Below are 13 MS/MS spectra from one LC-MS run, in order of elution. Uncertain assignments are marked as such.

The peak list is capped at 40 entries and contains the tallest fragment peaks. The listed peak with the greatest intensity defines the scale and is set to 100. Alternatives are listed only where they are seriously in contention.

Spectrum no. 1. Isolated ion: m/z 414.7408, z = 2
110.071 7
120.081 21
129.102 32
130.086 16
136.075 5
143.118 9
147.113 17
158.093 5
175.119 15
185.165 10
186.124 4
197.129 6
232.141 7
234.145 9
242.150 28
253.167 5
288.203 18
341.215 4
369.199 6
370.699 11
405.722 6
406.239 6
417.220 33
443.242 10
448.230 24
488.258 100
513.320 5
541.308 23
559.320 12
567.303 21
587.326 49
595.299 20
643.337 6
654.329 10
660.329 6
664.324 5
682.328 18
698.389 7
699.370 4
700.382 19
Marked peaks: 158.093 y(1)-NH3 | 175.119 y(1) | 232.141 y(2) | 242.150 b(3) | 341.215 b(4) | 417.220 y(4) | 488.258 y(5) | 587.326 y(6)
Match: GALVAGQGR
ID confidence: very likely
Not ruled out: n/a
Molecular formula: C34H61N13O11; Error: +6.9 ppm; Explained intensity: 39%; Bond coverage: 5 of 8

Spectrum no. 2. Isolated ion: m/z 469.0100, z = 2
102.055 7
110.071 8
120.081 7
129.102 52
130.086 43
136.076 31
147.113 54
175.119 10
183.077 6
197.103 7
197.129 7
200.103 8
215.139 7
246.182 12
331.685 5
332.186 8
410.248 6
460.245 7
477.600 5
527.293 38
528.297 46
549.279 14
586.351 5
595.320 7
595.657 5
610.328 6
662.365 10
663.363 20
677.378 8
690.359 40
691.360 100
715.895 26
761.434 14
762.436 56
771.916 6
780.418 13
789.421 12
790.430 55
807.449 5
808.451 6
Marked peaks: no assignments
Match: unidentified

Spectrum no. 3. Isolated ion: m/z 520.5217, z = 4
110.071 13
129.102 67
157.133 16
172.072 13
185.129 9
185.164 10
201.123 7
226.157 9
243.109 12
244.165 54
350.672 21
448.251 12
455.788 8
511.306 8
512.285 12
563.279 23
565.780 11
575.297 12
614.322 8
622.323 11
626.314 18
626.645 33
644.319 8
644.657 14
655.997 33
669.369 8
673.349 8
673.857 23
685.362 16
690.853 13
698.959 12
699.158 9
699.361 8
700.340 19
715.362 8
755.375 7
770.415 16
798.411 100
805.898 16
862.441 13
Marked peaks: no assignments
Match: not identified

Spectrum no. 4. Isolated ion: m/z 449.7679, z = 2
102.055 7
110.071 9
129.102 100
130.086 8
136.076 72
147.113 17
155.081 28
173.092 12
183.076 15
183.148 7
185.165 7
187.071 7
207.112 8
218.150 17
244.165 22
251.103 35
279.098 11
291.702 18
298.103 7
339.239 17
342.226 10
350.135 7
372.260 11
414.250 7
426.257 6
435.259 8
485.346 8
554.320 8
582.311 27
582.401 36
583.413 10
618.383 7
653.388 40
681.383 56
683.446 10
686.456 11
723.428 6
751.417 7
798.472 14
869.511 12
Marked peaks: 218.150 y(2) | 554.320 a(5) | 582.311 b(5) | 653.388 a(6) | 681.383 b(6)
Match: RPAWAVKA
ID confidence: long shot
Not ruled out: n/a
Probably mixed in: EADYADTPLKPK, charge 3, m/z 449.90; its peaks: 147.113 y(1) | 244.165 y(2) | 372.260 y(3) | 485.346 y(4) | 582.401 y(5) | 683.446 y(6) | 798.472 y(7) | 869.511 y(8)

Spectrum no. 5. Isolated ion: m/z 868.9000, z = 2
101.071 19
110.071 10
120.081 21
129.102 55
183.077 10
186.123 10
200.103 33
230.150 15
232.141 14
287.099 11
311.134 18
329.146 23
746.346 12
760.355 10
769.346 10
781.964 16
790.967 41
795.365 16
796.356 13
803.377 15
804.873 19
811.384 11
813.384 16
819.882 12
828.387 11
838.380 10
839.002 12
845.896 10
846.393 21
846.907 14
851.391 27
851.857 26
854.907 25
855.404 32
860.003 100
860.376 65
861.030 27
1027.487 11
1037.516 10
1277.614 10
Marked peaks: no assignments
Match: none found

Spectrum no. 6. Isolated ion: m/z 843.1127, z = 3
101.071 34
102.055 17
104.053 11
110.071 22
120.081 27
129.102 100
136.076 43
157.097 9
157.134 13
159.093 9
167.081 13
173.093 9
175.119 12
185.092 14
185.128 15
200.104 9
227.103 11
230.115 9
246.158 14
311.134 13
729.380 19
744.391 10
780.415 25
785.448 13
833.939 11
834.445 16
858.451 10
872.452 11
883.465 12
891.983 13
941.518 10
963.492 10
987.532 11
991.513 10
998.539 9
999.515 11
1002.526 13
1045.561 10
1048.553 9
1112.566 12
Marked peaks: no assignments
Match: unassigned

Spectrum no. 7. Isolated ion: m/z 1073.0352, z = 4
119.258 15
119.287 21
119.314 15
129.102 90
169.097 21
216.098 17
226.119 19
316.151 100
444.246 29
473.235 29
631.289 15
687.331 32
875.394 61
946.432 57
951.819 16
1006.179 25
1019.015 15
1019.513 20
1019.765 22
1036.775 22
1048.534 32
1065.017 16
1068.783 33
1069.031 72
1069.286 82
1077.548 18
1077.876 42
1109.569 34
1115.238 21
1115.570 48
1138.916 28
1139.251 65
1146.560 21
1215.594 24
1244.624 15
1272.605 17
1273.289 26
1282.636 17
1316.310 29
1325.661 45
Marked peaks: no assignments
Match: no confident match

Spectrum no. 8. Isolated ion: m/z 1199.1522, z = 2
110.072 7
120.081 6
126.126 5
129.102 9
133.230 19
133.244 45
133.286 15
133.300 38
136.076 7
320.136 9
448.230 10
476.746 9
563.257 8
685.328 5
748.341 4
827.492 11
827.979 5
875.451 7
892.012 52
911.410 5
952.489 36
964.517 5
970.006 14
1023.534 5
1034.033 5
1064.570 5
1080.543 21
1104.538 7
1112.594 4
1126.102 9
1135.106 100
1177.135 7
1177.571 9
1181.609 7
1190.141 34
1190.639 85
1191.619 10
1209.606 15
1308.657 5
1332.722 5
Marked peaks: 136.076 Imm-Y | 952.489 y(7) | 964.517 b(19)-H2O^2+ | 970.006 y(17)-NH3^2+ | 1023.534 y(8) | 1190.141 p-H2O^2+ | 1190.639 b(12)
Match: APVSSLLPPAEQLAARESKNYR
ID confidence: toss-up
Not ruled out: n/a

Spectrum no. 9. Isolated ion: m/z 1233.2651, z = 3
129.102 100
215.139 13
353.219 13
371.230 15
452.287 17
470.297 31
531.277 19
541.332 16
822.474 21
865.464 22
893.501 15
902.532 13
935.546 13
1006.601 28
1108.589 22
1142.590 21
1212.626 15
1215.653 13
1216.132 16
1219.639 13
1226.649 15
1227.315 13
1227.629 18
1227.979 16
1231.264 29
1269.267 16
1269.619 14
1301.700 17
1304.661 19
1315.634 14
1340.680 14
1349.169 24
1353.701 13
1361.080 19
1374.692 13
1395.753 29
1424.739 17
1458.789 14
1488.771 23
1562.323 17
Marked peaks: no assignments
Match: no confident match

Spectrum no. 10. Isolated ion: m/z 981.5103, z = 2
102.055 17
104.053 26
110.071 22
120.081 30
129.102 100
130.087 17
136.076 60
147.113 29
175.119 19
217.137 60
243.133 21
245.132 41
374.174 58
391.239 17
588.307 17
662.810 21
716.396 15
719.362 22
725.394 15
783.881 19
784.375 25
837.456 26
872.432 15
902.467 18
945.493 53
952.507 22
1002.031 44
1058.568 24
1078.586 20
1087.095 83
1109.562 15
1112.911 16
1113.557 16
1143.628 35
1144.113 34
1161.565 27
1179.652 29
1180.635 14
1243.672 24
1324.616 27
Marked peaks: no assignments
Match: unassigned
Part of the spectrum fits: MLELTKSNEDYLEAIGLLSEKNGTAQVRDIAEMLK, charge 4, m/z 981.51; its peaks: 147.113 y(1) | 245.132 b(2) | 374.174 b(3) | 391.239 y(3) | 588.307 b(5) | 716.396 b(6) | 1324.616 b(11)

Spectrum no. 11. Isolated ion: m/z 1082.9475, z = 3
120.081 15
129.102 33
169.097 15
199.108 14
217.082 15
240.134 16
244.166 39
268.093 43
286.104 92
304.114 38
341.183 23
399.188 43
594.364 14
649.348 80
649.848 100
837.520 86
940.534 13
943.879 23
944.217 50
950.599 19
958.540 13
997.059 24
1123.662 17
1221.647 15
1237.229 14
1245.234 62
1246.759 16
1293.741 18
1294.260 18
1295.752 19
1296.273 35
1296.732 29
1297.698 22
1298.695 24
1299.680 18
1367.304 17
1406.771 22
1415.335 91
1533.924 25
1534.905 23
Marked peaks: no assignments
Match: unidentified

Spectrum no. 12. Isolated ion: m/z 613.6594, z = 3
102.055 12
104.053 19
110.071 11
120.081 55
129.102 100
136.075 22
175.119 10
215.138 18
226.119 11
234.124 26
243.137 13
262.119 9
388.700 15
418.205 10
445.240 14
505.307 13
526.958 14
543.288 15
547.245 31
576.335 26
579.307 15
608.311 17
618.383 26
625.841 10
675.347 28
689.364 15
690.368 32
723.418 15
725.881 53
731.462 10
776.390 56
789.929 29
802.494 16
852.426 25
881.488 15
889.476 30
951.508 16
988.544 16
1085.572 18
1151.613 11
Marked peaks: no assignments
Match: no peptide assigned
Part of the spectrum fits: NFKAEVYVLTKEEGGR, charge 3, m/z 613.99; its peaks: 175.119 y(1) | 262.119 b(2) | 418.205 y(4) | 547.245 y(5) | 689.364 b(6) | 776.390 y(7) | 852.426 b(7) | 889.476 y(8) | 988.544 y(9) | 1151.613 y(10)

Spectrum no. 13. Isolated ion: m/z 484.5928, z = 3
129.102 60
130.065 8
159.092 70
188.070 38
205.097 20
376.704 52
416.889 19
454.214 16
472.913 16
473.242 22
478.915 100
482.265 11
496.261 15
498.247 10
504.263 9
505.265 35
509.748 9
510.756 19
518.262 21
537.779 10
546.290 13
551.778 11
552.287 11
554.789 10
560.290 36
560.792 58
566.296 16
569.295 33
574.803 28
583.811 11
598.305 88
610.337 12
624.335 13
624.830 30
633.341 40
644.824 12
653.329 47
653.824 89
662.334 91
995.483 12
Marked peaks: no assignments
Match: no confident match

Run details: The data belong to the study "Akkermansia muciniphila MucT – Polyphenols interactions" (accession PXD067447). The sample material stems from Akkermansia muciniphila ATCC BAA-835. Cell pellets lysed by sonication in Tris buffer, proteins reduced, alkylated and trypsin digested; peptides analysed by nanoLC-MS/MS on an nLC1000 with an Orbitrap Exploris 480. Sample conditions: strain: MucT (ATCC BAA-835); material: cells; medium: basal medium; treatment: vehicle control; time: 12 h. Proteins were subjected to digestion with trypsin. Setup: Orbitrap Exploris 480, HCD.